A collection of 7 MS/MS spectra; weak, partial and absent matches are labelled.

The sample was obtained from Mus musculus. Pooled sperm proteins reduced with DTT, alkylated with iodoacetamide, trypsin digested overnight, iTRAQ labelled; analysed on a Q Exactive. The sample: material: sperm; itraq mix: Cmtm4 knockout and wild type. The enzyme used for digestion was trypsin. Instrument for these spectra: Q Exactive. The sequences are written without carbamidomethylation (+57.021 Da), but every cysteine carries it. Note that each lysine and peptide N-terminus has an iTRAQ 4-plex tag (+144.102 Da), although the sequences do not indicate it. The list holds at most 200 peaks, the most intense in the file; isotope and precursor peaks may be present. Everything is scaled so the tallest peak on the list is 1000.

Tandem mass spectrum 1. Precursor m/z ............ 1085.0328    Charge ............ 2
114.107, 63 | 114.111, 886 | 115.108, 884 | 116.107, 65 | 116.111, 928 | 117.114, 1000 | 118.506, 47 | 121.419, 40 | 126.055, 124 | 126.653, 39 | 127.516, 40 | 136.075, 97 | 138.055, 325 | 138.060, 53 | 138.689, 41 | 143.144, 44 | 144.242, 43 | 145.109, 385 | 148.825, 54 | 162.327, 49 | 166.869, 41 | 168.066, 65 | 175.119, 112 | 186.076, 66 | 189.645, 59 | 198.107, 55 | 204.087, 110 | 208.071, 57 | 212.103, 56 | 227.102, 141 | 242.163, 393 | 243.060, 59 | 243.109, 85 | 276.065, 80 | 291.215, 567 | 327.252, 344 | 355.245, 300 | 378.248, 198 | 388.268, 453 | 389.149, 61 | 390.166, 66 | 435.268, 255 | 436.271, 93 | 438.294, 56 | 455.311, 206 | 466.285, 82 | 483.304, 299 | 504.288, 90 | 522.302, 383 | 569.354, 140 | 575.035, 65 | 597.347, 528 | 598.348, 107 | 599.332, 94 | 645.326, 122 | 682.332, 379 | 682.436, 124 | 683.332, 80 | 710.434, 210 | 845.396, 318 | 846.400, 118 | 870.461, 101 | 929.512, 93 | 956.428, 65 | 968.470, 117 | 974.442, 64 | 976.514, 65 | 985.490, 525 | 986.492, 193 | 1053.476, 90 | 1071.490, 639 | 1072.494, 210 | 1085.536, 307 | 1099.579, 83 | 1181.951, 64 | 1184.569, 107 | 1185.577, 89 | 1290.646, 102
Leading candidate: unassigned

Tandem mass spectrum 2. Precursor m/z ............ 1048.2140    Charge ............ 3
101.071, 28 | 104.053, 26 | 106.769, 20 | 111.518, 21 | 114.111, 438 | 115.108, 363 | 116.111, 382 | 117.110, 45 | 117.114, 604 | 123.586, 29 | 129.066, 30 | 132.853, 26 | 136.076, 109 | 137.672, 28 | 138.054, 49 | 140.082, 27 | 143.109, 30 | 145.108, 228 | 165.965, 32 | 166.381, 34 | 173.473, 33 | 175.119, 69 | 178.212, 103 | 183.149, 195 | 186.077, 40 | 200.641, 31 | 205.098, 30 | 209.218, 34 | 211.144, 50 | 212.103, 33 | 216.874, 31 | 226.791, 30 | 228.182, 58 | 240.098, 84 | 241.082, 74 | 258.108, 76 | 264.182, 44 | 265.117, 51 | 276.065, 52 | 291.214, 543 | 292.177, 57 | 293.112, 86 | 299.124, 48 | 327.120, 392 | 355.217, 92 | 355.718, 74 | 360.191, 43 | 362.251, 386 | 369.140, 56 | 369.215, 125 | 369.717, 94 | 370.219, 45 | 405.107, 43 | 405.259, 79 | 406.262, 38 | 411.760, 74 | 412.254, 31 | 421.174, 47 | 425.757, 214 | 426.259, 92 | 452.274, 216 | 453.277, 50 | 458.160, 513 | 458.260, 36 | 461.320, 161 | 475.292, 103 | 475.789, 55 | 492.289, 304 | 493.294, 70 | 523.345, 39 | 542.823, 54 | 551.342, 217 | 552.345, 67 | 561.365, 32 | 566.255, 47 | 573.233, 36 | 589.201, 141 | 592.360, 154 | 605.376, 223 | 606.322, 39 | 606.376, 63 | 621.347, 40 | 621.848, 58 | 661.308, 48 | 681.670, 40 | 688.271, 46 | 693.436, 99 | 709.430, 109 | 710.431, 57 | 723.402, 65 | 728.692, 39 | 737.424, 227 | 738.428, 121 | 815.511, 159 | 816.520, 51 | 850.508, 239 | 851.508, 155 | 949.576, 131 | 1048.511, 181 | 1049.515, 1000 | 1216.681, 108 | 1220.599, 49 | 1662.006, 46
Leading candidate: no peptide assigned

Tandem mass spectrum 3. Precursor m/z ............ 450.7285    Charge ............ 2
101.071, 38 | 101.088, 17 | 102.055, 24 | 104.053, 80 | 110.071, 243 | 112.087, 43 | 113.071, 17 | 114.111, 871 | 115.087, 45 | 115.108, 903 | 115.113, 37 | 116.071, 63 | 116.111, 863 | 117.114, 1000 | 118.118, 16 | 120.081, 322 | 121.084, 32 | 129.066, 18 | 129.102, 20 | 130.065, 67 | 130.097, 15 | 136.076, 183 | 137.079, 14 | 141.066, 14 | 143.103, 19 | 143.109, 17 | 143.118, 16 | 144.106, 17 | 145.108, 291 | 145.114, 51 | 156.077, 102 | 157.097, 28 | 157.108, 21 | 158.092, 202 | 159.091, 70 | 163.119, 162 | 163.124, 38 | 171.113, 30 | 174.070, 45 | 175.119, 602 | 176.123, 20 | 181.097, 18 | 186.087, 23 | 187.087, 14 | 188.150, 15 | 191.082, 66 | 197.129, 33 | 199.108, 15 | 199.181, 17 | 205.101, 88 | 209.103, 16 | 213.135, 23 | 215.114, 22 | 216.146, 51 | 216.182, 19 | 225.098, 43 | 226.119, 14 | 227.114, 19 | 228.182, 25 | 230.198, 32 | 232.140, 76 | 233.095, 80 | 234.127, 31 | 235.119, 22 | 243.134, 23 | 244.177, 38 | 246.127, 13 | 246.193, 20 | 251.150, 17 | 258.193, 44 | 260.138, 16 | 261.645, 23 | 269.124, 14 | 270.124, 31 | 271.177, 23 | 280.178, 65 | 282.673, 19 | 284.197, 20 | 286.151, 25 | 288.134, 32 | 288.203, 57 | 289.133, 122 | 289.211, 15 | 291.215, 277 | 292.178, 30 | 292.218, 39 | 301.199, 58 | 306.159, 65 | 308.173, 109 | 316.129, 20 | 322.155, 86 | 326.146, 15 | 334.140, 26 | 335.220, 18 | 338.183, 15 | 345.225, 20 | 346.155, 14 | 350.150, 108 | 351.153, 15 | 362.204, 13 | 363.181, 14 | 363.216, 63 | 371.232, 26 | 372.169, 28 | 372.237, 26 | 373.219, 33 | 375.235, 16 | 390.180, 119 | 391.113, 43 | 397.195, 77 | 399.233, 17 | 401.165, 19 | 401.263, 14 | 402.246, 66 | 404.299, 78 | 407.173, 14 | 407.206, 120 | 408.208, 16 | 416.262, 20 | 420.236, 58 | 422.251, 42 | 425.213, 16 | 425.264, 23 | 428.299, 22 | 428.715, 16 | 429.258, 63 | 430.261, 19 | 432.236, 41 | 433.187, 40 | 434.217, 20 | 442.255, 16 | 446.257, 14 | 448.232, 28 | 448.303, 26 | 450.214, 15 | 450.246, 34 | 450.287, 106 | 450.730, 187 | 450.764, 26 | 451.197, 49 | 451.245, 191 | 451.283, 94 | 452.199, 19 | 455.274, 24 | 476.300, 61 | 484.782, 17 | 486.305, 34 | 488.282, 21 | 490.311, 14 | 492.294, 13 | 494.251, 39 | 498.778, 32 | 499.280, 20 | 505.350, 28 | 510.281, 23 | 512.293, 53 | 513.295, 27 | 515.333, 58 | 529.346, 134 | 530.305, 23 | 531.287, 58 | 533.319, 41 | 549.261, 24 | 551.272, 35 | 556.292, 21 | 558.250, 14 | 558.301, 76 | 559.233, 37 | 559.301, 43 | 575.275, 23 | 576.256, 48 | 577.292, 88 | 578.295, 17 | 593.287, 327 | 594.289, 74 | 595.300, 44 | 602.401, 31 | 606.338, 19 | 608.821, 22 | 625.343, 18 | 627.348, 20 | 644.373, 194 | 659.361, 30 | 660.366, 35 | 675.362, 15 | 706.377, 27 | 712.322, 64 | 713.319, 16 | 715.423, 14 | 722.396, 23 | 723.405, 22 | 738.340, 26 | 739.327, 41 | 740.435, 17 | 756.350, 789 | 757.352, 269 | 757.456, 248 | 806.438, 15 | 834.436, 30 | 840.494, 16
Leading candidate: no reliable match

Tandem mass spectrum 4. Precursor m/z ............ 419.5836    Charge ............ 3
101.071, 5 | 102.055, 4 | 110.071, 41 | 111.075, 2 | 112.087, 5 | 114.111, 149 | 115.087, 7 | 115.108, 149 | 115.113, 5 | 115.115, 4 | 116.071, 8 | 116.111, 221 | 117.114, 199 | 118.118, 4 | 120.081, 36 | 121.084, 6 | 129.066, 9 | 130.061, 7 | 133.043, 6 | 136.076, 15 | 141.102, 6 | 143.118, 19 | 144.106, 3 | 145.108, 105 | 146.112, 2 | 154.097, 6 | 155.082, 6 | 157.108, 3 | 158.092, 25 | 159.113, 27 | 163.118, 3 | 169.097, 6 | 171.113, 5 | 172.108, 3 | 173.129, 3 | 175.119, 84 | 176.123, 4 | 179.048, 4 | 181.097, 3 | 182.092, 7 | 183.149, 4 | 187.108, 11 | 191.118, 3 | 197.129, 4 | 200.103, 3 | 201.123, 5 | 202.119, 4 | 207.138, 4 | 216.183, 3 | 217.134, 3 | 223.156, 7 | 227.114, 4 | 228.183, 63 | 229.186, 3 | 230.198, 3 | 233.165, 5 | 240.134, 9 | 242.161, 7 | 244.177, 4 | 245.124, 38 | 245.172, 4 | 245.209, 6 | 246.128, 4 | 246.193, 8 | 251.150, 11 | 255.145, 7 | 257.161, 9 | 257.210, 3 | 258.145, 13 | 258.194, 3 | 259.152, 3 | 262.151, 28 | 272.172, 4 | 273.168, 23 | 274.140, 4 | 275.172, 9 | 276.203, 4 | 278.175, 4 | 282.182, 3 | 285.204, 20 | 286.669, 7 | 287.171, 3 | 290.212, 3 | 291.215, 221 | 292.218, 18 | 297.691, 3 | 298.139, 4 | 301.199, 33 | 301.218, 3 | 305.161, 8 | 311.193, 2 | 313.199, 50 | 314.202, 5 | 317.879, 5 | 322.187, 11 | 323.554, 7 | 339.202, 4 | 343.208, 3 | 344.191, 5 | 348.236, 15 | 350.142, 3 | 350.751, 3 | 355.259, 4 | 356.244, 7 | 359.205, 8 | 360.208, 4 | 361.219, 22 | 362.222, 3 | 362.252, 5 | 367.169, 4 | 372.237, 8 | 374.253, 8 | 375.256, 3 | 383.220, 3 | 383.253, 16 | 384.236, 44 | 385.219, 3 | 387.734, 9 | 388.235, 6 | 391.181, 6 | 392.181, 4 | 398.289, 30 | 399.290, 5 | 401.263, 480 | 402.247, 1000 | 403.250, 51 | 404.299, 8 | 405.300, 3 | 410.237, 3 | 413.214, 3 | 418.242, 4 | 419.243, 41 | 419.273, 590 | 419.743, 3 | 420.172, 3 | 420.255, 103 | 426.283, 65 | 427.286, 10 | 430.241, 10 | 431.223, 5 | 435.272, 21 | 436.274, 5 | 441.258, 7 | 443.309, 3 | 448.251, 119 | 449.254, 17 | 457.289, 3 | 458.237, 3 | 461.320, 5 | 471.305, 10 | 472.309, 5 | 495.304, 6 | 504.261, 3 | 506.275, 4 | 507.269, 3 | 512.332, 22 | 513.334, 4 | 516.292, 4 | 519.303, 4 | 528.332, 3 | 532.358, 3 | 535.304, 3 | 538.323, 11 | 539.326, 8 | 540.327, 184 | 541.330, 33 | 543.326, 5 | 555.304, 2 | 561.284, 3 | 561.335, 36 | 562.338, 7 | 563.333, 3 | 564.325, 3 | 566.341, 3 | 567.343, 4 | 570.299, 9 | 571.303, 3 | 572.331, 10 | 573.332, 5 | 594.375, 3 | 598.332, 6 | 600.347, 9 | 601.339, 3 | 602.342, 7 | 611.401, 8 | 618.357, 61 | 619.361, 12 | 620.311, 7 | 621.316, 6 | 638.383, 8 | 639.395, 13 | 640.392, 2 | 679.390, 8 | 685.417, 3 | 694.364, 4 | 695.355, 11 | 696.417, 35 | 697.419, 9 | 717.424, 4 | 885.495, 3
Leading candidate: PAINVGLSVSR
ID confidence: 90%
Molecular formula: C52[13C]3H97N16[15N]O16; Calculated mass: 1255.7370 Da; Matched intensity: 35%
Peak assignments:
y1: 175.119
y2: 262.151
y3: 361.219
y4: 448.251
y5: 561.335
y6: 618.357
y7: 717.424
y10+++: 339.202
b1: 242.161
b2: 313.199
b3: 426.283
b4: 540.327
b5: 639.395
b6: 696.417
y1-H2O: 157.108
y1-NH3: 158.092
y2-NH3: 245.124
y3-H2O: 343.208
y3-NH3: 344.191
y3-H2O++: 172.108
y4-H2O: 430.241
y4-NH3: 431.223
y5-H2O: 543.326
y6-H2O: 600.347
b6-NH3: 679.390
a2: 285.204
a3: 398.289
a4: 512.332
a5: 611.401
int(GLS-H2O): 240.134
int(GLS): 258.145
int(SVS): 274.140
R-NH3 immonium: 112.087
cleaved tag: 145.108
tag reporter: 114.111
tag reporter: 115.108
tag reporter: 115.113
tag reporter: 115.115
tag reporter: 116.111
tag reporter: 117.114
tag reporter M+1: 118.118
cleaved tag M+1: 146.112
y1 M+1: 176.123
y2-NH3 M+1: 246.128
b2 M+1: 314.202
y3 M+1: 362.222
a3 M+1: 399.290
b3 M+1: 427.286
y4 M+1: 449.254
a4 M+1: 513.334
b4 M+1: 541.330
y5 M+1: 562.338
y6 M+1: 619.361
b6 M+1: 697.419

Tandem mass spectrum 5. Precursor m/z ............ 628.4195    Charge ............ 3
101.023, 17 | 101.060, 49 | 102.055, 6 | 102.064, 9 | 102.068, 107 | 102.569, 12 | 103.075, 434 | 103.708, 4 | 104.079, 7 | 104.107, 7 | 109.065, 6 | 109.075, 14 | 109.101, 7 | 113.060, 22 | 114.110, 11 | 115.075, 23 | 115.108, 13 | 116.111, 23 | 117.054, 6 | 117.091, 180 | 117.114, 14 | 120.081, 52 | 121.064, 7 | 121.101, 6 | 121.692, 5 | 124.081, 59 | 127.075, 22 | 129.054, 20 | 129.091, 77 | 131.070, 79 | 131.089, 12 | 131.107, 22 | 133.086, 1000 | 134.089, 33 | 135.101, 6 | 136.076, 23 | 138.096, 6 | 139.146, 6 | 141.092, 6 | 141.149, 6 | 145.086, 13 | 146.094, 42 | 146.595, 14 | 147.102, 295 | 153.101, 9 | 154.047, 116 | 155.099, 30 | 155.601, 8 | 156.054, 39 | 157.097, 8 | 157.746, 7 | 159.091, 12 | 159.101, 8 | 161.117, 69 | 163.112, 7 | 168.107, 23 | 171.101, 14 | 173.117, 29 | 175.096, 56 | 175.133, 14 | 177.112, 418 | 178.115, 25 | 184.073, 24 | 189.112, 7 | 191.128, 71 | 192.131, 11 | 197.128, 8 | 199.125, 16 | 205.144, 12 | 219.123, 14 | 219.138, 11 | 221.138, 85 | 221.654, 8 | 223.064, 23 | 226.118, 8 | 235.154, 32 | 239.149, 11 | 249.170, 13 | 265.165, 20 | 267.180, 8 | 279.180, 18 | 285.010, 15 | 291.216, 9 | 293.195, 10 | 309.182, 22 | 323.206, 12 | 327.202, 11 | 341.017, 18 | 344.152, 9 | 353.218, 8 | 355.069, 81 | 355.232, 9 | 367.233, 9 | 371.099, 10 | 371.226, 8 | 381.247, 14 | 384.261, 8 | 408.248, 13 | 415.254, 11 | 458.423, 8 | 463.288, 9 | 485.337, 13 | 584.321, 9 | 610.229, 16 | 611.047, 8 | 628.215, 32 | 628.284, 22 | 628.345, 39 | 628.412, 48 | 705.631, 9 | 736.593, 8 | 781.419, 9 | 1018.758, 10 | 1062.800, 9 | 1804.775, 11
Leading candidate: unassigned

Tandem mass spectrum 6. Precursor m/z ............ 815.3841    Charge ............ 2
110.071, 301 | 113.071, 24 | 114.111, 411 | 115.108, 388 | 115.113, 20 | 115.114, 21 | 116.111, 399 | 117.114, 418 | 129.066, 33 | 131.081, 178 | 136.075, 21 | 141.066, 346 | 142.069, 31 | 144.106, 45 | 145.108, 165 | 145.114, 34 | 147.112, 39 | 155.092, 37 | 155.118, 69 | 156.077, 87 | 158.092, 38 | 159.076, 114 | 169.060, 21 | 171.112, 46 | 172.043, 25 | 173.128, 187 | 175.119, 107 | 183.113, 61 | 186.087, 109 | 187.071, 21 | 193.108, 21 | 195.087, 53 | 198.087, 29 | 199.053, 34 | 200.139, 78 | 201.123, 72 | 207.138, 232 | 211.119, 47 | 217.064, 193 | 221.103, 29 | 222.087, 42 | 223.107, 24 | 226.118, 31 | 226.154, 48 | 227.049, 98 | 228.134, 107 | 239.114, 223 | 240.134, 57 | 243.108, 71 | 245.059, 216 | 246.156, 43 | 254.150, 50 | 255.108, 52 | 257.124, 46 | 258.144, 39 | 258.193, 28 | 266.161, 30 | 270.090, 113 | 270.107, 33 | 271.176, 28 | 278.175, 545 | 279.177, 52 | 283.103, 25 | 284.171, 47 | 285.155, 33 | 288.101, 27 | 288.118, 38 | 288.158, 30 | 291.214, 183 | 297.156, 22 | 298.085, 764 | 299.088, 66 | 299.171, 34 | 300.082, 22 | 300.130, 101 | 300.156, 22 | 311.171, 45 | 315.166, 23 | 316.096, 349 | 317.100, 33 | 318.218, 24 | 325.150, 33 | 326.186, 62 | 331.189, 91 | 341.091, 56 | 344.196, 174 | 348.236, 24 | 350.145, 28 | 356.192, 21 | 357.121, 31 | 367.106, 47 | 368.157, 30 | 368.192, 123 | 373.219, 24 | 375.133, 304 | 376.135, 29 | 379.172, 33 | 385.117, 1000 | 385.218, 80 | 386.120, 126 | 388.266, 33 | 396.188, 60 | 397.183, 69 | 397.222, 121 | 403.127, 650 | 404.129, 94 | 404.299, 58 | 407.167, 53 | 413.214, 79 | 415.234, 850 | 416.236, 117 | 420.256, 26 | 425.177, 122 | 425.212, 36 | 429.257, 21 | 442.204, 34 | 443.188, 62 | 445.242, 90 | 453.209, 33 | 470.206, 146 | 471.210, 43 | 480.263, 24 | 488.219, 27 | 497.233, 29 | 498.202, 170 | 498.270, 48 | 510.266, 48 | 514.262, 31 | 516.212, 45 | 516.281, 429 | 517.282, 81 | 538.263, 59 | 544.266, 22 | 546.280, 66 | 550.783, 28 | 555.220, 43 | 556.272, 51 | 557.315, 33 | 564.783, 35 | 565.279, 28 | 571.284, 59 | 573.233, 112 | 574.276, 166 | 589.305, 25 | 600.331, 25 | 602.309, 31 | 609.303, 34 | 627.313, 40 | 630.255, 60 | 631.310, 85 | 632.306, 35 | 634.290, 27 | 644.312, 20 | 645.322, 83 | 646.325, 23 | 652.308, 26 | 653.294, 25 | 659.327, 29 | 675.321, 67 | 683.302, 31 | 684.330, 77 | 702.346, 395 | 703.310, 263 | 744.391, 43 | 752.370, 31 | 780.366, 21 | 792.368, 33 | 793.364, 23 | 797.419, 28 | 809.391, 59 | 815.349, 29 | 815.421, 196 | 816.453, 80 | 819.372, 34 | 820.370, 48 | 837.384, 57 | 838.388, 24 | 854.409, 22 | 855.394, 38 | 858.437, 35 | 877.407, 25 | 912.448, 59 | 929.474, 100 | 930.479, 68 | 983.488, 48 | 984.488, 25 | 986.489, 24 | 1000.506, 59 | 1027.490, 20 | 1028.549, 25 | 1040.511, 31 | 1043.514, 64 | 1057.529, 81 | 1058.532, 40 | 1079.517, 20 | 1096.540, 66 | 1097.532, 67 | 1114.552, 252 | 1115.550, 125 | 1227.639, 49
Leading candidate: no peptide assigned

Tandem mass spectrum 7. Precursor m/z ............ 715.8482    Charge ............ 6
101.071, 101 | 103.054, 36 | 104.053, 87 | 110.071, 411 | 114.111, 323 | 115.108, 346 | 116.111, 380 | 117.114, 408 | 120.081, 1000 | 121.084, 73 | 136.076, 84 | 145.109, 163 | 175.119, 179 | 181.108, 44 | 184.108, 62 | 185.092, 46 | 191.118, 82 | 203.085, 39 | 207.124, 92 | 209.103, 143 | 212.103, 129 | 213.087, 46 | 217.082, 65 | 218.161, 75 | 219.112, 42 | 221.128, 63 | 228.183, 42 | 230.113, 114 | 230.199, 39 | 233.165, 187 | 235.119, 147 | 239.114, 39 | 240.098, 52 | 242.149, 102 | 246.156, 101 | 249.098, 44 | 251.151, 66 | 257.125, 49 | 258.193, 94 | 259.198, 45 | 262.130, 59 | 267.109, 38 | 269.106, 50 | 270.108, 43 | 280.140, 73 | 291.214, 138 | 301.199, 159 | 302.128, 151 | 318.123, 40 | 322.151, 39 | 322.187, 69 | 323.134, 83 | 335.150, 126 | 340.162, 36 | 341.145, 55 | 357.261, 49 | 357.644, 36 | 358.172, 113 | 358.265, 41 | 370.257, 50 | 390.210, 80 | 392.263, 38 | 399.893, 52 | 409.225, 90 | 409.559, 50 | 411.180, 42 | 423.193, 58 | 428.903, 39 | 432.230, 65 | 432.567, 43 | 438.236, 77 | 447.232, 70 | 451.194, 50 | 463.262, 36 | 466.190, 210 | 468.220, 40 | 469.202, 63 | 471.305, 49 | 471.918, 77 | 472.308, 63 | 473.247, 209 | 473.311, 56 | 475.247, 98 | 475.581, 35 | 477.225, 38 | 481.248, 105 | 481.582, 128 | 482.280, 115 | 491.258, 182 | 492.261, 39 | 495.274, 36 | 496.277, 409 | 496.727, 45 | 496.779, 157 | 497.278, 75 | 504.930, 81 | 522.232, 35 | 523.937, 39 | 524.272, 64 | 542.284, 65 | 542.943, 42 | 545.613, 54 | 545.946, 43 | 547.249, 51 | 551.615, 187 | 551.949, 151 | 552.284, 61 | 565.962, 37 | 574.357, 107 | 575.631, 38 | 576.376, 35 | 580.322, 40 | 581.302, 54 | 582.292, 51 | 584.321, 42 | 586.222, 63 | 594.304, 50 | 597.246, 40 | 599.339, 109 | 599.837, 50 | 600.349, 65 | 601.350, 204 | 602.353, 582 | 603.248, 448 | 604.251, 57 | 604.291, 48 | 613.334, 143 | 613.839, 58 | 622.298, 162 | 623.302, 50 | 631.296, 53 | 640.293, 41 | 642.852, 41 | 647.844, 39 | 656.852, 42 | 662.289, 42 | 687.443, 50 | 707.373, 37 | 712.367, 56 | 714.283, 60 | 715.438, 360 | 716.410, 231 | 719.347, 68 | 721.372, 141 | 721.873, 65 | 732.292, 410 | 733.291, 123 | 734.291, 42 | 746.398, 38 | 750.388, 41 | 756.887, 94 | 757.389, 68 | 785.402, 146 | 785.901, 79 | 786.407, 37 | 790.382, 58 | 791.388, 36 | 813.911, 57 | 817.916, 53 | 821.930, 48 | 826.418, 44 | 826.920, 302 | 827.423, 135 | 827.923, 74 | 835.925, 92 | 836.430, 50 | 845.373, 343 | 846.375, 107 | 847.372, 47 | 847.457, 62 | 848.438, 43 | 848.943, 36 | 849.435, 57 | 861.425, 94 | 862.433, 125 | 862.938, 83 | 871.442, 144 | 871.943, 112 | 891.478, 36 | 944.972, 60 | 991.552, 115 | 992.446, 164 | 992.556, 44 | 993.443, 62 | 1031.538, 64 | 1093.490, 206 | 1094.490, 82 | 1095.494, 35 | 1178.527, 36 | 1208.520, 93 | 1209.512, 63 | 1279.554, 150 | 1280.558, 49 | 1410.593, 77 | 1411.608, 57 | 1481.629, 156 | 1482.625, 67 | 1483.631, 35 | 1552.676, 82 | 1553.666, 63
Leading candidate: none found